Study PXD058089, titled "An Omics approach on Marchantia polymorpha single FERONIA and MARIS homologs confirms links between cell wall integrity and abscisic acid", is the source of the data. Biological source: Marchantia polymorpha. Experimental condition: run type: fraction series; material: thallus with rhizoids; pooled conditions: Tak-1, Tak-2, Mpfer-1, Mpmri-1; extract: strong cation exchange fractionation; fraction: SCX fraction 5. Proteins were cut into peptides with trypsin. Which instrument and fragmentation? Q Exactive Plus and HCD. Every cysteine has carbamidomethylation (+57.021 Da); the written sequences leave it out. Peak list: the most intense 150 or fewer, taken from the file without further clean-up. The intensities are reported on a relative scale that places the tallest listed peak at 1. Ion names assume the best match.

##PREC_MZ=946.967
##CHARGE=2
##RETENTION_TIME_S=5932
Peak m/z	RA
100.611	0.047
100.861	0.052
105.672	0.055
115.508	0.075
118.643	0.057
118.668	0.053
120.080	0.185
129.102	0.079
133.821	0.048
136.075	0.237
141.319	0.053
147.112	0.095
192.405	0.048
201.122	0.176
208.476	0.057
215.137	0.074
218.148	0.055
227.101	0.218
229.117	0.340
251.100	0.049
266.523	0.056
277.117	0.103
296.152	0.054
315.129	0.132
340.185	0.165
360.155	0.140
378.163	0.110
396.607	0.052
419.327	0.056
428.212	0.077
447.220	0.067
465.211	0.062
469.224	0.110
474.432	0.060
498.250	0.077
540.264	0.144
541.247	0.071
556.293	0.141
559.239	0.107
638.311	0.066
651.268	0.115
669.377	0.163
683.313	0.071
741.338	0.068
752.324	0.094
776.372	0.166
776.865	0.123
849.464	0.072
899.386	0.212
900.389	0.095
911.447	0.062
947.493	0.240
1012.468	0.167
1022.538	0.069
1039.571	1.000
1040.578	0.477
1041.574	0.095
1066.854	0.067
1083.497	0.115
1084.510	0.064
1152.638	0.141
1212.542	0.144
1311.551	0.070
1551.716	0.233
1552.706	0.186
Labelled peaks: y1 147.112 | y4 465.211 | y6 651.268 | y7 752.324 | y8 899.386 | y9 1012.468 | y10 1083.497 | y11 1212.542 | y14 1551.716 | y14^2 776.372 | b2 229.117 | y1-H2O 129.102 | a2 201.122 | int. IPE 340.185 | int. PEIE 469.224 | int. PEIEA 540.264 | immonium F 120.080 | y8 13C 900.389 | y14 13C 1552.706
Best match: DLIPEIEAIFTGEGCTK
Conf.: almost certain
Monoisotopic mass: 1891.9237 Da; Share of listed intensity explained: 35%; Bonds covered: 10 of 16; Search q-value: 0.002; Precursor neutral mass: 1891.919 Da